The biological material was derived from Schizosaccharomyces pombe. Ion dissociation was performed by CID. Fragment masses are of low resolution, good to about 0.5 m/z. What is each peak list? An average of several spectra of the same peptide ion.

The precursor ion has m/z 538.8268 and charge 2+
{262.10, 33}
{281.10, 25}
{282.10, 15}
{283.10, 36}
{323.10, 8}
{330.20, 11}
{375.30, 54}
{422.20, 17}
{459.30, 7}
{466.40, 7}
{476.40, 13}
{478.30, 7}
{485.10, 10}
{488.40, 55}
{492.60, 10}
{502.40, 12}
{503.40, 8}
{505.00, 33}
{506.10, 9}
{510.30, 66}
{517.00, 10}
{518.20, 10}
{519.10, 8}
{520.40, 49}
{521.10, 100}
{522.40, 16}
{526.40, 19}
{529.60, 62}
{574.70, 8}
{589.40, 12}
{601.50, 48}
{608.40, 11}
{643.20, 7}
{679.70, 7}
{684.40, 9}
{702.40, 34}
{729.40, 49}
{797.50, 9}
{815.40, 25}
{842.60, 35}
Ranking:
1) FSLQLLLSR	near certain
Share of listed intensity explained: 49%
Backbone bonds with an ion: 6 of 8
Organism: Schizosaccharomyces pombe
Peaks accounted for: y2 at 262.10, b3-H2O at 330.20, y3 at 375.30, y7^2+ at 422.20, b4-NH3 at 459.30, b4 at 476.40, y4 at 488.40, p-H2O^2+ at 529.60, b5 at 589.40, y5 at 601.50, b6-H2O at 684.40, b6 at 702.40, y6 at 729.40, b7-H2O at 797.50, b7 at 815.40, y7 at 842.60